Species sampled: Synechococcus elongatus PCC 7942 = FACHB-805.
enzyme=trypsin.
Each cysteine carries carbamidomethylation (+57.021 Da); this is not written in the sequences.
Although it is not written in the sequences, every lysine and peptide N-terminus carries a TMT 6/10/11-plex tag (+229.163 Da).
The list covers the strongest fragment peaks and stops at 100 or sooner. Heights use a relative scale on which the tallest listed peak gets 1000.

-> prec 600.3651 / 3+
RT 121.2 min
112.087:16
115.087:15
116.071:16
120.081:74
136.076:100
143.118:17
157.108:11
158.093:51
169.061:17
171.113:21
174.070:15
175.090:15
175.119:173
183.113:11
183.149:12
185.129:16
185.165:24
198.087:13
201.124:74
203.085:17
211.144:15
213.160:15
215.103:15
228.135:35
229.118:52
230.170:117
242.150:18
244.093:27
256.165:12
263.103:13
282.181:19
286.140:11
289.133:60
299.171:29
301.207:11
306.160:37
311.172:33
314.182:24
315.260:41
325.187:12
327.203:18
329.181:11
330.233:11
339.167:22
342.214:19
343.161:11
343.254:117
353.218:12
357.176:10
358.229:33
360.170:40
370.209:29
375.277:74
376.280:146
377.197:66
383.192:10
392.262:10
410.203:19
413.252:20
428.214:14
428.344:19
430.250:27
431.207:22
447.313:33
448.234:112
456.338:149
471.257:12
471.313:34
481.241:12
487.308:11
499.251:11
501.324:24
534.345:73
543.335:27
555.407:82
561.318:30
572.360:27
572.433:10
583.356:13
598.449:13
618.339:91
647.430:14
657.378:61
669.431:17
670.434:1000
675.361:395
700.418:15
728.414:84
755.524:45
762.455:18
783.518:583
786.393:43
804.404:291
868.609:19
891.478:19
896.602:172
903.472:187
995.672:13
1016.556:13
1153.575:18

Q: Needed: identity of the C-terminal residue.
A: Arginine [R].

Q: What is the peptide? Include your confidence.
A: LIVDLIVEGGLAAMR
Assignment confidence: secure, 99%

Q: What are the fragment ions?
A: imm R-NH3 112.09, int. GL-CO 143.12, y1-H2O+ 157.11, y1-NH3+ 158.09, int. GL 171.11, int. AM-CO 175.09, y1+ 175.12, int. LA 185.13, int. IV-CO 185.17, int. DL-CO 201.12, int. AM 203.09, int. IV 213.16, int. VD 215.10, int. GGL 228.14, int. DL 229.12, whole tag 230.17, int. GLA 242.15, int. EGG 244.09, int. LAA 256.17, int. VEG 286.14, y2-NH3+ 289.13, int. GGLA 299.17, y2+ 306.16, a1+ 315.26, int. VEGG 343.16, b1+ 343.25, int. EGGL 357.18, y3-NH3+ 360.17, y3+ 377.20, a2+ 428.34, y4-NH3+ 431.21, y4+ 448.23, b2+ 456.34, b3+ 555.41, y5+ 561.32, y6+ 618.34, b4+ 670.43, y7+ 675.36, a5+ 755.52, b5+ 783.52, y8-H2O+ 786.39, y8+ 804.40, a6+ 868.61, b6+ 896.60, y9+ 903.47, b7+ 995.67, y10+ 1016.56